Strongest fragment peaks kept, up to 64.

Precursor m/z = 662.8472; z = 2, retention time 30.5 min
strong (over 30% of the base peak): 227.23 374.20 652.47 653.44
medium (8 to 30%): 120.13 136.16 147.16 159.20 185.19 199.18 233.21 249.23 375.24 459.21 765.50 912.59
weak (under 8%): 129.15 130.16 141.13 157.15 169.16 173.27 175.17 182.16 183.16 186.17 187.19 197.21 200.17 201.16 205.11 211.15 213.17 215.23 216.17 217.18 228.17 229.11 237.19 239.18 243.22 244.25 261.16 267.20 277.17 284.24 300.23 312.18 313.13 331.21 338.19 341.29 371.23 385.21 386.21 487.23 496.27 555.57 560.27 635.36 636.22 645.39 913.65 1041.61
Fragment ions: 175.17: y(1) +R; 371.23: y(3) +PV; 652.47: y(6) +PPS; 765.50: y(7) +I; 912.59: y(8) +F; 1041.61: y(9) +E; 187.19: b(2) +GE; 284.24: b(3) +P; 560.27: b(5) +EF; 157.15: y(1)-H2O; 635.36: y(6)-NH3; 374.20: y(7)-H2O 2+; 169.16: b(2)-H2O; 159.20: a(2); 385.21: a(4); 645.39: a(6); 120.13: F immonium; 653.44: y(6) 13C; 913.65: y(8) 13C
Peptide candidates:
- GEPEFIPPSPVR: 99%
Modifications: none | Chemical formula: C61H93N15O18 | Calculated mass: 1323.6823 Da | Precursor error: -1.9 ppm | Intensity explained: 49% | Bond coverage: 7 of 11

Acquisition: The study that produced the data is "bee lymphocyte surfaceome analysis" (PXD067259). Species: Apis mellifera. Peptides were generated by digestion with trypsin. Fragment spectra were generated by HCD and measured on Orbitrap Exploris 240. Fragments were measured at unit resolution, so match them within 0.5 m/z.